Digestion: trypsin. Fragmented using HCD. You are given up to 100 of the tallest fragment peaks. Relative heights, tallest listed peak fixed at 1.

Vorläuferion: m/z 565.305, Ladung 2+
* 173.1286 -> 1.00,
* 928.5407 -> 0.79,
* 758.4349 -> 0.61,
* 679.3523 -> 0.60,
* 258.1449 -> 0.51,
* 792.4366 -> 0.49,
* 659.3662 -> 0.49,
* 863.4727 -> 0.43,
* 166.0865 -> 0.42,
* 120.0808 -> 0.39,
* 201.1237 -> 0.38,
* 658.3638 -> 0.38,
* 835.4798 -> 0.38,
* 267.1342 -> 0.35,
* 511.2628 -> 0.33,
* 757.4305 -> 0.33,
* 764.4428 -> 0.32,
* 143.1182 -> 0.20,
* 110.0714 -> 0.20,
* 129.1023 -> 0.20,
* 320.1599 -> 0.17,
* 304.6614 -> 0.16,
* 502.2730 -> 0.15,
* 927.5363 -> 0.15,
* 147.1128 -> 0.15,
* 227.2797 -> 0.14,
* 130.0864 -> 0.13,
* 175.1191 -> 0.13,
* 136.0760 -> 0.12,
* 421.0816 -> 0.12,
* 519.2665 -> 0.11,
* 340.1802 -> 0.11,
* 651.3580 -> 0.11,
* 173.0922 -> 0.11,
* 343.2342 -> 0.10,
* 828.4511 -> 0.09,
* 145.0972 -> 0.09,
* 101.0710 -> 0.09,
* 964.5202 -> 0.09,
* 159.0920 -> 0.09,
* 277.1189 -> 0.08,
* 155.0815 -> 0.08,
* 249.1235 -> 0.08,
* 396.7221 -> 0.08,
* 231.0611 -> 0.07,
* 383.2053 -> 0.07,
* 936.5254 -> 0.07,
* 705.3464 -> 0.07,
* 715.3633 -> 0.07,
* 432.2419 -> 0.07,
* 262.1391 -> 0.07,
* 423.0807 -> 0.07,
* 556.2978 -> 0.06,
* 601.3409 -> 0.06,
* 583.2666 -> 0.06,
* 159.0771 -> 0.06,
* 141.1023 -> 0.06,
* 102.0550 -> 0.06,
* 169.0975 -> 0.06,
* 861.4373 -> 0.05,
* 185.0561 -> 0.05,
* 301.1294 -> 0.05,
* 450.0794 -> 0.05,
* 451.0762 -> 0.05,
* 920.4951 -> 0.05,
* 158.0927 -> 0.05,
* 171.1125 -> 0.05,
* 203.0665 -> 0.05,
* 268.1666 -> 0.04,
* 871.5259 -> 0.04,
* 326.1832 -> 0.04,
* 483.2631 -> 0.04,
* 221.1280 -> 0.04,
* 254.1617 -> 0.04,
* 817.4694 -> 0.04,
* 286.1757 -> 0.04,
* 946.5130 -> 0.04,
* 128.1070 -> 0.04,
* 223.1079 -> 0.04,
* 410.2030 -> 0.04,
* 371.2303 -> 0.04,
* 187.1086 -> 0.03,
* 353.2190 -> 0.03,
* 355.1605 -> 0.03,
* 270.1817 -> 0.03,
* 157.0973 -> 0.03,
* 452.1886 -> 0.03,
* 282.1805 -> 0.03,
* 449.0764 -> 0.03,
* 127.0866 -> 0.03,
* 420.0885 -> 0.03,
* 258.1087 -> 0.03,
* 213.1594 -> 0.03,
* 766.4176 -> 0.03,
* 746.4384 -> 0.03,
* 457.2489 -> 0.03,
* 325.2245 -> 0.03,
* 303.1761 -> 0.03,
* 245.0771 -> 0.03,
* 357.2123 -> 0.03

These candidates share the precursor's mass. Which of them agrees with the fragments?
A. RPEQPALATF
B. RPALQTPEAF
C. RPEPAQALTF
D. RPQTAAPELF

A
Matching b and y ions: 13 for A, 4 for B, 9 for C and 4 for D.

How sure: 99%
Explained peaks: 101.07 -> immonium Q, 102.06 -> immonium E, 120.08 -> immonium F, 166.09 -> y1, 249.12 -> y2-H2O, 254.16 -> b2, 267.13 -> y2, 268.17 -> internal LAT-H2O, 282.18 -> internal PAL, 286.18 -> internal LAT, 304.66 -> b5^2, 320.16 -> y3-H2O, 340.18 -> b6^2, 353.22 -> internal PALA, 355.16 -> internal PEQ, 357.21 -> internal ALAT, 383.21 -> b3, 396.72 -> b7^2, 432.24 -> b8^2, 511.26 -> b4, 556.30 -> precursor-H2O^2, 601.34 -> y6-H2O, 651.36 -> a6, 679.35 -> b6, 764.44 -> a7, 792.44 -> b7, 835.48 -> a8, 863.47 -> b8, 936.53 -> a9, 946.51 -> b9-H2O, 964.52 -> b9